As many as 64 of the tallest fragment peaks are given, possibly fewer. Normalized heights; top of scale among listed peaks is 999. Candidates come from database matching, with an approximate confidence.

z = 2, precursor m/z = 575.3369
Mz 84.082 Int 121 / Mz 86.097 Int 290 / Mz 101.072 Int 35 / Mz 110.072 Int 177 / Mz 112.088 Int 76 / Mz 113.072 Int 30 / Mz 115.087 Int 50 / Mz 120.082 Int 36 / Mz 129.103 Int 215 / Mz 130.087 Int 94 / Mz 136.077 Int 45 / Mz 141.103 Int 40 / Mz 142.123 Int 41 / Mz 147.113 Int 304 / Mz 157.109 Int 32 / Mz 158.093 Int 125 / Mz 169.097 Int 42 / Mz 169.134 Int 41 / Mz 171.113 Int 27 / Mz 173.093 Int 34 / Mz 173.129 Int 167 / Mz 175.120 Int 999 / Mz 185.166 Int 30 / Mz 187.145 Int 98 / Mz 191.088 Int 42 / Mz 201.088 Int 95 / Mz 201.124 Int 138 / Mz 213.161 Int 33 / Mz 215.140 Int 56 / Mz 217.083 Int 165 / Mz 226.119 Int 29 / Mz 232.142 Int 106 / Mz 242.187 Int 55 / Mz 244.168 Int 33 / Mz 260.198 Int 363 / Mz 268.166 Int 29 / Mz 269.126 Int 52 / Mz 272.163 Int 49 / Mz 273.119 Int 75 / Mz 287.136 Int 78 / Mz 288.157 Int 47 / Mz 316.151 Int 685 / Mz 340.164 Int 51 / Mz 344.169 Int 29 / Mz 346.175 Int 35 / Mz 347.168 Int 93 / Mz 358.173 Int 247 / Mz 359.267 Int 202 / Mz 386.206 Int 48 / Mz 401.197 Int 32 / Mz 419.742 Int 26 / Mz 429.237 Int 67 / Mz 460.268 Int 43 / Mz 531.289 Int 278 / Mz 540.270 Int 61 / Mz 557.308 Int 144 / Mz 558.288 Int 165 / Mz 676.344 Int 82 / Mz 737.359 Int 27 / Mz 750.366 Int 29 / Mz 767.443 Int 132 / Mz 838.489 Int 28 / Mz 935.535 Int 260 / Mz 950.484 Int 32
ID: LTPAHEQLIK, fairly high
Mods: none | Molecular formula: C52H88N14O15 | Calculated mass: 1148.6554 Da | Precursor error: +3.4 ppm | Intensity explained: 32% | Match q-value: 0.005 | Protein: Acetate operon repressor (iclR4, A0ABY3Z9E7) | Position in protein: 230-239
Peak annotations:
y2: 260.198
y1: 147.113
imm(L/I): 86.097
y8: 935.535
y1-H2O: 129.103
imm(H): 110.072
y6: 767.443
imm(K-NH3): 84.082
a2: 187.145
y1-NH3: 130.087
internal PAHEQL: 676.344
b2: 215.140
y2-H2O: 242.187
imm(Q): 101.072
y7: 838.489
y7 2+: 419.742

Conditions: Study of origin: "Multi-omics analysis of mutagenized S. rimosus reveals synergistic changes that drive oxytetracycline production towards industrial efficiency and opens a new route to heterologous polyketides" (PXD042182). The sample originates from Streptomyces rimosus subsp. rimosus. Sample details: material: cells. Enzymatic digestion was performed using trypsin. The instrument used was Q Exactive HF. Charge deconvolution was applied to those fragments whose charge was readable.